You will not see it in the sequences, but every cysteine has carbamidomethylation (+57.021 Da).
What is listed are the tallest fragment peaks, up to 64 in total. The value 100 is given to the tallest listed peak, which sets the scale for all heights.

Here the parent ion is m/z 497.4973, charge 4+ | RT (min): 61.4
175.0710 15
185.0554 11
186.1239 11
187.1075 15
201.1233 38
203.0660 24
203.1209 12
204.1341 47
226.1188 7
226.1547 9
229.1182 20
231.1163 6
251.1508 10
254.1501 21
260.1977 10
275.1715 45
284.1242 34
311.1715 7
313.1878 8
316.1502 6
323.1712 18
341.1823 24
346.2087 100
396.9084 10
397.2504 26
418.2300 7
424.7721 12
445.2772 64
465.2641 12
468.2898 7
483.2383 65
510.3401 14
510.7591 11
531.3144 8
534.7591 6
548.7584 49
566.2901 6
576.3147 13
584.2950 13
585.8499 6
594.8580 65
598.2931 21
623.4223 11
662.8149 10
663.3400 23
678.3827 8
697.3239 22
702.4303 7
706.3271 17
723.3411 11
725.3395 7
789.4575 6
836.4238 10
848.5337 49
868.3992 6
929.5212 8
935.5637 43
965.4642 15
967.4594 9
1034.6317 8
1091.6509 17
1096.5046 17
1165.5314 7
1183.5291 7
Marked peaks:
- 186.12: y2-H2O
- 187.11: y2-NH3
- 201.12: a2
- 203.12: internal MV-CO
- 204.13: y2
- 229.12: b2
- 231.12: internal MV
- 251.15: internal HI
- 275.17: y3
- 316.15: internal VES
- 323.17: y7-H2O++
- 346.21: y4
- 445.28: y5
- 483.24: b8++
- 548.76: b9++
- 576.31: y6
- 598.29: b10++
- 662.81: b11++
- 697.32: b12-H2O++
- 706.33: b12++
- 723.34: b6
- 836.42: b7
- 965.46: b8
- 1096.50: b9
Top hit: DLNKDHIEMVESMVAAGK
Posterior probability: 0.99
Molecular formula: C83H139N23O29S2 | Error: +2.5 ppm | Protein: Adenosine 5'-monophosphoramidase HINT3 (Hint3, Q9CPS6) | Location: 81-98 | Neutral mass: 1985.960 Da
Likely also present: DSVPGVSPQLLHIK (3+, m/z 497.29): b2 203.07, y2 260.20, y4 510.34, y5 623.42, y7 848.53, y8 935.56, y9 1034.63, y10 1091.65

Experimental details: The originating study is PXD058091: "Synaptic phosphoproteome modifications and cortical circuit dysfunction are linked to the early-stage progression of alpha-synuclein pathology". Source organism: Mus musculus. Sample conditions: strain: C57; material: sensorimotor cortex homogenate; treatment: alpha-synuclein preformed fibrils; time: 3 months post-injection; extract: phosphopeptide enrichment (PolyMAC). The enzyme used for digestion was trypsin. The mass spectrometer used was Orbitrap Fusion Lumos, with HCD as the fragmentation method.